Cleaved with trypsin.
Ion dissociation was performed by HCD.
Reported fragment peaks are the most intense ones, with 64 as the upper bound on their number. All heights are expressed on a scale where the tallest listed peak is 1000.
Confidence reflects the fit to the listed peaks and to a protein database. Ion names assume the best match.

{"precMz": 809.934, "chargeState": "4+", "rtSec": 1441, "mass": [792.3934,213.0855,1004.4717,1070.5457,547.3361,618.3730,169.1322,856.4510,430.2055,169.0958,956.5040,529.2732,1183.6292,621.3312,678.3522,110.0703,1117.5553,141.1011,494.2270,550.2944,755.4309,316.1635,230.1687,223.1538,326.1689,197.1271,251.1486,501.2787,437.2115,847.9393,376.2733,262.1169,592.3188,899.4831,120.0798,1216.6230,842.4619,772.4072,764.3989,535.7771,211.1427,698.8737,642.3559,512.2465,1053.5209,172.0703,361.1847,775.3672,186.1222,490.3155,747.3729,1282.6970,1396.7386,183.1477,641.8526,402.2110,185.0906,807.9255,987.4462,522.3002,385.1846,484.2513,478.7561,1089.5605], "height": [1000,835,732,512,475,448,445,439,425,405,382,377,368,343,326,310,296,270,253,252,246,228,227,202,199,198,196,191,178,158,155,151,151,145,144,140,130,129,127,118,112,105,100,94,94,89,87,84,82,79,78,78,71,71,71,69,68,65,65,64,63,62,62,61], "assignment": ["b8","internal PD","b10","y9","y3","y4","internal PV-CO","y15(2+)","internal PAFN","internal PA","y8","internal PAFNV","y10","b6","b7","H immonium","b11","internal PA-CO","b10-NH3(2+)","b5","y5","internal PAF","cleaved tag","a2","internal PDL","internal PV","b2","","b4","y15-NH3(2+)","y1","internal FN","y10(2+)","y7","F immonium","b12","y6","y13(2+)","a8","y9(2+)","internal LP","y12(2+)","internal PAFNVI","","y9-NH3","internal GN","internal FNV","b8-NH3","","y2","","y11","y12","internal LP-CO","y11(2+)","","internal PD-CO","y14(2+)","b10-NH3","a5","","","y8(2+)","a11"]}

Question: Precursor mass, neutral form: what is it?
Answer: Neutral mass: 3235.707 Da; formula: (m/z − 1.00728) × 4.

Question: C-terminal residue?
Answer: K, lysine.

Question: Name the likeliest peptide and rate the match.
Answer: HIADLAGNPDLVLPVPAFNVINGGSHAGNK[+229.1629] 99%

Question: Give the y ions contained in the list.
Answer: y1, y2, y3, y4, y5, y6, y7, y8, y9, y10, y11, y12, y13, y14 and y15.

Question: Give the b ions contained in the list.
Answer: b2, b4, b5, b6, b7, b8, b10, b11 and b12.